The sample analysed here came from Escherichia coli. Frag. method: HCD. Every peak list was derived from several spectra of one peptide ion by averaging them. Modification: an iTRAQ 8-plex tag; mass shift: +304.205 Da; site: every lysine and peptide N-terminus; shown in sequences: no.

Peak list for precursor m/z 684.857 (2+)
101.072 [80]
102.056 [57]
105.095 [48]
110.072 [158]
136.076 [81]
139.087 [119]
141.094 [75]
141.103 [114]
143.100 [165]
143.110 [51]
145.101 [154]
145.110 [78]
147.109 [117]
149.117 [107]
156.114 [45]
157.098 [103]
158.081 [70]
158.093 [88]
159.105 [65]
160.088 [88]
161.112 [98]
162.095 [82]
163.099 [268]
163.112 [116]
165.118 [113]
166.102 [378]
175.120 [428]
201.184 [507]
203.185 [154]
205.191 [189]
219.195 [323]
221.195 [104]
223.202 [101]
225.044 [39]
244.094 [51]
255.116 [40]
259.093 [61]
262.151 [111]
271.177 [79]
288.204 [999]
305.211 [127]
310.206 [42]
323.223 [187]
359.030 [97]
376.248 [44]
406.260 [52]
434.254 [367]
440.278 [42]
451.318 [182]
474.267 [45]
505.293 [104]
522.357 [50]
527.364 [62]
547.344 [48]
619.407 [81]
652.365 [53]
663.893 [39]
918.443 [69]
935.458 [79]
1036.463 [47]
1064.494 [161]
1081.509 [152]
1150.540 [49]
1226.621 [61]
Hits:
#1 EAFNEADIR [0.99]
Calculated monoisotopic mass: 1367.6988 Da; Share of listed intensity explained: 34%; Bond coverage: 6 of 8; Protein: Galactonate operon transcriptional repressor (dgoR, P31460); Residues the ladder does not order: N4-E5, A6-D7
Peak annotations:
| m/z | ion |
|---|---|
| 175.120 | y1 |
| 288.204 | y2 |
| 474.267 | y4 |
| 935.458 | y8 |
| 434.254 | b1 |
| 505.293 | b2 |
| 652.365 | b3 |
| 1081.509 | b7 |
| 158.093 | y1-NH3 |
| 271.177 | y2-NH3 |
| 918.443 | y8-NH3 |
| 1064.494 | b7-NH3 |
| 406.260 | a1 |
| 102.056 | immonium E |
| 305.211 | cleaved tag |